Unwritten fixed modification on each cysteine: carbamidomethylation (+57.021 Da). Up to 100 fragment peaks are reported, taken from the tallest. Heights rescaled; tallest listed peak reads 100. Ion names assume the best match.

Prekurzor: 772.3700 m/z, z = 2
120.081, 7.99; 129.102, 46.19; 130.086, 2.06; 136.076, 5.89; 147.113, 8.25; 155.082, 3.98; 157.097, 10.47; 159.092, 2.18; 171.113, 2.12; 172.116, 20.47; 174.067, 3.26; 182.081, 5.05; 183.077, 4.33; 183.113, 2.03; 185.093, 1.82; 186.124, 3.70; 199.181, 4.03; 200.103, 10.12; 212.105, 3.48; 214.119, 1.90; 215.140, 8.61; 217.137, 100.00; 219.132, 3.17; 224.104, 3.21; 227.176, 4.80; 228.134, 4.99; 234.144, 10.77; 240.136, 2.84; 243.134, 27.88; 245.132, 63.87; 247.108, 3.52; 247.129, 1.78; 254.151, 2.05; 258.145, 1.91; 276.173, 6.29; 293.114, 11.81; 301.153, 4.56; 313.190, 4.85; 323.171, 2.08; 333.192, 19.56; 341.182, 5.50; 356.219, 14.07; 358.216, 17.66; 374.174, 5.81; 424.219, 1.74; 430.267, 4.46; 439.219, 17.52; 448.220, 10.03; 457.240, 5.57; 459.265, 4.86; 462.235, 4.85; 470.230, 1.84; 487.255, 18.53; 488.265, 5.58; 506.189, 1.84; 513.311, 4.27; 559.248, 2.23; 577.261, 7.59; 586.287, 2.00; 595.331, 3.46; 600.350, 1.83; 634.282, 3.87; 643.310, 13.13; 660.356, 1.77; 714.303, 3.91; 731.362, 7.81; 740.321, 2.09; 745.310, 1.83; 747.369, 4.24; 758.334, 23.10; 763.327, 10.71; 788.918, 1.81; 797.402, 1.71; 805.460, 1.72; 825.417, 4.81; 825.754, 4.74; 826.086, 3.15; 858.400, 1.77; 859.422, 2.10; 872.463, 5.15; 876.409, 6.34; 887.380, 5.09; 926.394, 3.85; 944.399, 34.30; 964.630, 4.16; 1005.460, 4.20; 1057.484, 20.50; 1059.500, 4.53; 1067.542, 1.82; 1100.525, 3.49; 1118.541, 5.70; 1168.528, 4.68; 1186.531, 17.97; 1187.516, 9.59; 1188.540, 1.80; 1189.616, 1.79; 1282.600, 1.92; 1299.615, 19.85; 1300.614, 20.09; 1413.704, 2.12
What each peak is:
120.08  F immonium
136.08  Y immonium
171.11  internal LG
182.08  y1
199.18  internal IL-CO
215.14  internal LE-CO
217.14  a2
227.18  internal IL
240.14  internal KE-H2O
243.13  internal LE
245.13  b2
258.15  internal KE
276.17  internal FK
293.11  y2-H2O
333.19  internal GFK
356.22  internal ILE
358.22  b3
439.22  y3
448.22  internal DGFK
459.27  a4
462.24  internal GFKE
487.26  b4
586.29  y4
643.31  y5
740.32  y6-H2O
758.33  y6
887.38  y7
926.39  y8-H2O
944.40  y8
1057.48  y9
1186.53  y10
1299.62  y11
1300.61  y11 isotope
First choice: MILELGEDGFKEY (99%)
Mods: none
Chemical formula: C70H106N14O23S
Monoisotopic mass: 1542.7276 Da
Precursor error: -1.4 ppm
Share of listed intensity explained: 61%
Cleavages seen: 10 of 12
From protein: Mitochondrial genome maintenance exonuclease 1 (MGME1, Q9BQP7)
Protein positions: 156-168
Taxon: Homo sapiens
Measured neutral mass: 1542.725 Da
Order not fixed by the main ion series: M1-I2, K11-E12

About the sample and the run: organism=Homo sapiens. The spectra were recorded with HCD fragmentation.